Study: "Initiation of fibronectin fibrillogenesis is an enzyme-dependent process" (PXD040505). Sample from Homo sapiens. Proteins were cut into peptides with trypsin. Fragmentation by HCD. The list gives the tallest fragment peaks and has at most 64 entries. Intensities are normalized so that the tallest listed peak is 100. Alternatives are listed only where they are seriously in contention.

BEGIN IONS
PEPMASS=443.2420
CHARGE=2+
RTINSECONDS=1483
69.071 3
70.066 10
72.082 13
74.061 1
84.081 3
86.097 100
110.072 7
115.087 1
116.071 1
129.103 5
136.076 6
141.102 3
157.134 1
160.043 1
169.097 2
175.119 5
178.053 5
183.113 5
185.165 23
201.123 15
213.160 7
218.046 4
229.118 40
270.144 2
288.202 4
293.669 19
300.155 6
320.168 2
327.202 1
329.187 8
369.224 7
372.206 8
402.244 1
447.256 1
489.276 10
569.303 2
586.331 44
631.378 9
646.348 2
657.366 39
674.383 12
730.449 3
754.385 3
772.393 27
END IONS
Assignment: IDAPSNLR
Conf.: high
PTMs: none
Elemental formula: C37H64N12O13
Theoretical neutral mass: 884.4716 Da
Explained intensity: 71%
Source protein: Fibronectin (FN1, P02751)
Taxon: Homo sapiens
Specificity: one end was not made by the enzyme
Ions assigned:
70.07,imm(P)
86.10,imm(L/I)
141.10,int(AP-CO)
169.10,int(AP)
175.12,y1
201.12,a2
229.12,b2
288.20,y2
293.67,y5++
300.16,b3
329.19,y6++
402.24,y3
489.28,y4
569.30,y5-NH3
586.33,y5
657.37,y6
754.39,y7-H2O
772.39,y7